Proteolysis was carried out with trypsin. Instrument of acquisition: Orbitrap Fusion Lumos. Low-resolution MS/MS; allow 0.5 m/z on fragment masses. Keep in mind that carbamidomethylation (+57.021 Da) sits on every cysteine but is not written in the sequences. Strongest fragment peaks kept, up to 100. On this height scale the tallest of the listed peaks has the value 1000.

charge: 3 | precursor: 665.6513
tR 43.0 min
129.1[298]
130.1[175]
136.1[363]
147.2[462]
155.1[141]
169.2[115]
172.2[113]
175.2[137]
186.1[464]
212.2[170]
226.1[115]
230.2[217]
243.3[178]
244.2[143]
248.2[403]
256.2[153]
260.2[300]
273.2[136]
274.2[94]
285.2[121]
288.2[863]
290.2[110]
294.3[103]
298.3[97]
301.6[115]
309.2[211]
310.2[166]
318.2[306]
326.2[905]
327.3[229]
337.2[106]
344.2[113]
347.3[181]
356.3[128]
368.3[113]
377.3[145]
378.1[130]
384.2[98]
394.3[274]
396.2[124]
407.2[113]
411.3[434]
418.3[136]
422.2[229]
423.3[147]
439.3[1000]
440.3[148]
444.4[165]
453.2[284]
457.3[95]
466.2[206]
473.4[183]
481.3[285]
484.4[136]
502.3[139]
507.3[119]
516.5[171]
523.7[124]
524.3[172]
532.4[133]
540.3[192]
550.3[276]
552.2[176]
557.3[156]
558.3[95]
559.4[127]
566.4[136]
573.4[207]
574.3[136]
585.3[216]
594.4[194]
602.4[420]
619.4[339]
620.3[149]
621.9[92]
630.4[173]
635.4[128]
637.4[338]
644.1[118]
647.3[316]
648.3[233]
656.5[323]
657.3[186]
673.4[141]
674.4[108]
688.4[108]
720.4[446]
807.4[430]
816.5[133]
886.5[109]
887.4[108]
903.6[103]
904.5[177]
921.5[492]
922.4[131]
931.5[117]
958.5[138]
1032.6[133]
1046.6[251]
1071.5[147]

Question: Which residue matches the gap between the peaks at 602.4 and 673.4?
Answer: The difference is 71.0, which corresponds to alanine (A), residue mass 71.0.

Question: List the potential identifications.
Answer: (+26)-QGNIYAGDTQNSTSNAVTK
Confidence: probable, 90%

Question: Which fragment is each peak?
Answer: y1 (147.2) | y2 (248.2) | y3 (347.3) | y4 (418.3) | y5 (532.4) | y6 (619.4) | y7 (720.4) | y8 (807.4) | y9 (921.5) | b1 (155.1) | b2 (212.2) | b3 (326.2) | b4 (439.3) | b5 (602.4) | b6 (673.4) | y1-H2O (129.1) | y2-H2O (230.2) | b3-NH3 (309.2) | b4-NH3 (422.2) | b5-NH3 (585.3) | a4 (411.3) | imm Y (136.1) | b4 isotope (440.3) | y6 isotope (620.3) | y9 isotope (922.4)

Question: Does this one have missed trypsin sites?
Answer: There are none.

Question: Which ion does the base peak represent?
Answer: The identity of the m/z 439.3 peak is b4: the first 4 residues (QGNI), charge 1+.

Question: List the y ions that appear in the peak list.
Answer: y1, y2, y3, y4, y5, y6, y7, y8 and y9.